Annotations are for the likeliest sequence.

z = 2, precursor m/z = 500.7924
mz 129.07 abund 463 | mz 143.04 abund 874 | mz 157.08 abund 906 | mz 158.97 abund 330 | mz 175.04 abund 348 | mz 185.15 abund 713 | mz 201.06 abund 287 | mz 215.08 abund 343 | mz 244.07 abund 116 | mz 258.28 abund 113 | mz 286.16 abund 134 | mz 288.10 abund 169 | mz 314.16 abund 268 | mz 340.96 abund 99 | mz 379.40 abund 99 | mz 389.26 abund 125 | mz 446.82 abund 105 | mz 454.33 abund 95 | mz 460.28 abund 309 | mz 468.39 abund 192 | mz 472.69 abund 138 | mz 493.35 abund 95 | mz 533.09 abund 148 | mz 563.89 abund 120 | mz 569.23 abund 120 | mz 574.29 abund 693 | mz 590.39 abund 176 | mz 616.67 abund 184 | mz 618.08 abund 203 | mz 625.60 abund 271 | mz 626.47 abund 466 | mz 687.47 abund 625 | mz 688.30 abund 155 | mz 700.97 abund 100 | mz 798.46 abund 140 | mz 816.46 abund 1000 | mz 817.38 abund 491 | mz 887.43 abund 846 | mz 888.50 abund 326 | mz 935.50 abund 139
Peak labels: y1 +R (175.04); y2 +I (288.10); y3 +T (389.26); y4 +A (460.28); y5 +N (574.29); y6 +L (687.47); y7 +E (816.46); y8 +A (887.43); b2 +IA (185.15); b3 +E (314.16); a2 (157.08); a3 (286.16); y7-18 or a8 (798.46); y6 isotope (688.30); y7 isotope (817.38); y8 isotope (888.50)
Sequence: IAELNATIR
How sure: confident, 99%
Calculated mass: 999.5713 Da
Matched intensity: 58%
Bonds covered: 8 of 8
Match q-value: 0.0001
Source protein: Janus kinase and microtubule interacting protein 2 (Jakmip2, D3YXK0)
Protein positions: 288-296
Neutral mass: 999.570 Da
Stretches of unproven order: none

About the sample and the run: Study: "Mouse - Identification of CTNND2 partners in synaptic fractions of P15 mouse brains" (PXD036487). Sample source (organism): Mus musculus. Protease for the digest: trypsin. Note that the data were acquired on Orbitrap Fusion with HCD fragmentation. Fragment tolerance: 0.5 m/z.